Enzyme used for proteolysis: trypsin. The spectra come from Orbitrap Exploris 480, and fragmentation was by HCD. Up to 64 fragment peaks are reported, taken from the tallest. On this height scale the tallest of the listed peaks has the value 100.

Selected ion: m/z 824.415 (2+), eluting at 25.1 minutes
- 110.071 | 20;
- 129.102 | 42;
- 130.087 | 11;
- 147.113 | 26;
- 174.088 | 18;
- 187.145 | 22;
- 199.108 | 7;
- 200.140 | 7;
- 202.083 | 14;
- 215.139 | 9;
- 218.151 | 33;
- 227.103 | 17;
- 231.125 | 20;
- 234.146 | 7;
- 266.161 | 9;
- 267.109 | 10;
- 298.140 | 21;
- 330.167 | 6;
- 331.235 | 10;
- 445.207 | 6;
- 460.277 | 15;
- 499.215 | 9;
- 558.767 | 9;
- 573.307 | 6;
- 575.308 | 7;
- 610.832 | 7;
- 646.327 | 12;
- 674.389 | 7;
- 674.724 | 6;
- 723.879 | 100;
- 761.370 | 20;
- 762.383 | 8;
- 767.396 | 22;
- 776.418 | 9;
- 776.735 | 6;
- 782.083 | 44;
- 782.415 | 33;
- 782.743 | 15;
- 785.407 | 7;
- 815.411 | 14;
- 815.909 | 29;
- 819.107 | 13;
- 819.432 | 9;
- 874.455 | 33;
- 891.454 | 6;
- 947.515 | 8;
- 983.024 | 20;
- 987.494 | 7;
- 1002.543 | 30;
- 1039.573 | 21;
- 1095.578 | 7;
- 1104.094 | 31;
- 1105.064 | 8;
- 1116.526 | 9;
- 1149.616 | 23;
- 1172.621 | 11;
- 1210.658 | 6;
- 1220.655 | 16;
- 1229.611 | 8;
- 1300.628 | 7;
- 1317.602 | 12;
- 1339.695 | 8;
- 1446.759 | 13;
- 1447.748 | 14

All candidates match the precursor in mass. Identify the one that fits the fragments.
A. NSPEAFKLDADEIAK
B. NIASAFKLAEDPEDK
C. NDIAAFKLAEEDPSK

Candidate A: NSPEAFKLDADEIAK. In terms of matched b and y ions, the counts are 17 for A, 2 for B and 3 for C.

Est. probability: 0.99
Matched peaks:
129.10: y1-H2O
130.09: y1-NH3
147.11: y1
174.09: a2
199.11: int(PE-CO)
200.14: y2-H2O
202.08: b2
218.15: y2
227.10: int(PE)
298.14: int(PEA)
331.24: y3
445.21: int(PEAF)
460.28: y4
499.22: b5
573.31: int(PEAFK)
575.31: y5
610.83: y11++
723.88: y13++
761.37: y7
767.40: y14++
815.41: precursor-H2O++
815.91: precursor-NH3++
874.46: y8
1002.54: y9
1149.62: y10
1220.66: y11
1317.60: b12
1446.76: y13